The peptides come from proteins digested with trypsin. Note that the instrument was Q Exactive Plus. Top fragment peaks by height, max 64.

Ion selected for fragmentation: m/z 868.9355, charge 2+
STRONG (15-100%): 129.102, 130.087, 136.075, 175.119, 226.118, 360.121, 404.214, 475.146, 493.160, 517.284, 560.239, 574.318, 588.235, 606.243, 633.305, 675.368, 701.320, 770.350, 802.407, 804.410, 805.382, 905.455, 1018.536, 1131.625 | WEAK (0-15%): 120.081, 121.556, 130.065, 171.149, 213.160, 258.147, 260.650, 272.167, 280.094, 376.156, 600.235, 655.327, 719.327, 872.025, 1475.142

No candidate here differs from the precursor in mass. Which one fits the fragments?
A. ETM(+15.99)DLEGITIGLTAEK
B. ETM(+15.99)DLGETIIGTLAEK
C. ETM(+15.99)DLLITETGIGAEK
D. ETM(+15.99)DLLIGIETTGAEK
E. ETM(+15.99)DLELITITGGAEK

It's C: ETM(+15.99)DLLITETGIGAEK.

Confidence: 99%
What each peak is: y4 404.214; y6 574.318; y7 675.368; y8 804.410; y9 905.455; y10 1018.536; y11 1131.625; b4 493.160; b5 606.243; b6 719.327; y1-H2O 129.102; y1-NH3 130.087; y2-H2O 258.147; b3-H2O 360.121; b4-H2O 475.146; b5-H2O 588.235; b6-CH4SO 655.327; b6-H2O 701.320; int. M(+15.99)DL 376.156